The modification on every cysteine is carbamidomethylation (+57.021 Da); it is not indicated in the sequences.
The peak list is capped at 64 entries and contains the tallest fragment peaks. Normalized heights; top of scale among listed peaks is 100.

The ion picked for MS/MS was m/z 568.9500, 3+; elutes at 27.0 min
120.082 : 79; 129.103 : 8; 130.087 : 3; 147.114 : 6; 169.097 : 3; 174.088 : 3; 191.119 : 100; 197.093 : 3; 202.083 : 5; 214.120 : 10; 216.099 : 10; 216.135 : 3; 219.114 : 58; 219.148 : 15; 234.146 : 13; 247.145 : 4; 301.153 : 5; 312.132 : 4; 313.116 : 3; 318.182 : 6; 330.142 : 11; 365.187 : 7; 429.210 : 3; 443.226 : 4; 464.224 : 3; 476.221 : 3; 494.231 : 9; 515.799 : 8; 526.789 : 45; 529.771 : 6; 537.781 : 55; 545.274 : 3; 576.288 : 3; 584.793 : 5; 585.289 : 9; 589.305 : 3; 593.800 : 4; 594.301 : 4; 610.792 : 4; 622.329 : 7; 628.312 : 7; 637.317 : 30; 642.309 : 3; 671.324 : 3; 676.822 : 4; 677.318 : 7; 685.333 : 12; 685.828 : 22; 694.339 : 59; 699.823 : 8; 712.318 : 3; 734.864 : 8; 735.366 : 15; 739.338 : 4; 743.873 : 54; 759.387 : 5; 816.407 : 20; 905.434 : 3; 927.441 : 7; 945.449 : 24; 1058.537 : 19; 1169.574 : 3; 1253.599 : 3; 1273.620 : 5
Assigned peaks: 147.114 y1 | 234.146 y2 | 365.187 y3 | 494.231 y4 | 622.329 y5 | 759.387 y6 | 816.407 y7 | 945.449 y8 | 1058.537 y9 | 529.771 y9 2+ | 593.800 y10 2+ | 1273.620 y11 | 637.317 y11 2+ | 694.339 y12 2+ | 743.873 y13 2+ | 545.274 y14 3+ | 219.114 b2 | 318.182 b3 | 129.103 y1-H2O | 130.087 y1-NH3 | 216.135 y2-H2O | 476.221 y4-H2O | 927.441 y8-H2O | 464.224 y8-H2O 2+ | 1169.574 y10-NH3 | 584.793 y10-H2O 2+ | 585.289 y10-NH3 2+ | 628.312 y11-H2O 2+ | 685.333 y12-H2O 2+ | 685.828 y12-NH3 2+ | 734.864 y13-H2O 2+ | 735.366 y13-NH3 2+ | 191.119 a2 | 174.088 NS-CO internal | 202.083 NS internal | 214.120 VN internal | 216.099 SQ internal | 219.148 FV-CO internal | 247.145 FV internal | 301.153 VNS internal | 312.132 NSQ-H2O internal | 330.142 NSQ internal | 429.210 VNSQ internal | 443.226 NSQI internal | 120.082 F immonium | 594.301 y10 2+ isotope
Peptide call: AFVNSQIQ[Deamidated]GHKEMSK (prob. 0.90)
Monoisotopic mass: 1703.8301 Da | Error: -1.1 ppm | Share of listed intensity explained: 81% | Bond coverage: 14 of 14 | Protein: Sorting nexin-8 (SNX8, Q9Y5X2) | Location: 417-431 | Measured neutral mass: 1703.828 Da | Stretches of unproven order: none

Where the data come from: Organism of origin: Homo sapiens. The proteins underwent trypsin digestion. Fragmentation type: HCD.